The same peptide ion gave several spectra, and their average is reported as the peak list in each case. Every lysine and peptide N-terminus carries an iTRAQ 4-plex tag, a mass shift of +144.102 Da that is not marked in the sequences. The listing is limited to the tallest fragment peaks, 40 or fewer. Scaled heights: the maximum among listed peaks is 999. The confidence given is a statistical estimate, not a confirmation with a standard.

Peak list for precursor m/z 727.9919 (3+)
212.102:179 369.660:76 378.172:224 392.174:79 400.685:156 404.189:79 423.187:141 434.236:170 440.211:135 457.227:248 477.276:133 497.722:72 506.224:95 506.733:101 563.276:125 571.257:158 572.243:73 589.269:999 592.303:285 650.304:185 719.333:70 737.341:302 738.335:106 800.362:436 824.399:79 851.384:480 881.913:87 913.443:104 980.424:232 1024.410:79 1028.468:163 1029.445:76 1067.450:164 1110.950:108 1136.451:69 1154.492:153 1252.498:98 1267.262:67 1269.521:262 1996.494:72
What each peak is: y4 434.24, y5 +E 563.28, y6 +S 650.30, y7 +S 737.34, y8 +N 851.38, y9 +E 980.42, y10 +S 1067.45, y11 +S 1154.49, y12 +D 1269.52, b4 589.27, b6 +PN 800.36, b7 +L 913.44, b8 +D 1028.47, y7-H2O 719.33, y12-NH3 1252.50, b4-H2O 571.26, b4-NH3 572.24, int(NP) 212.10, int(PNLD) 440.21, y7 iso1 738.34
Peptide matches: {"ENSNPNLDSSENSSESATR": 0.99}
Chemical formula: C81[13C]3H136N27[15N]O40; Theoretical neutral mass: 2180.9540 Da; Matched intensity: 66%; Bond coverage: 11 of 18; Order taken from the database: E1-N4, P5-N6, S16-R19

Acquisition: Species of origin: Plasmodium falciparum. Fragmentation was done with HCD.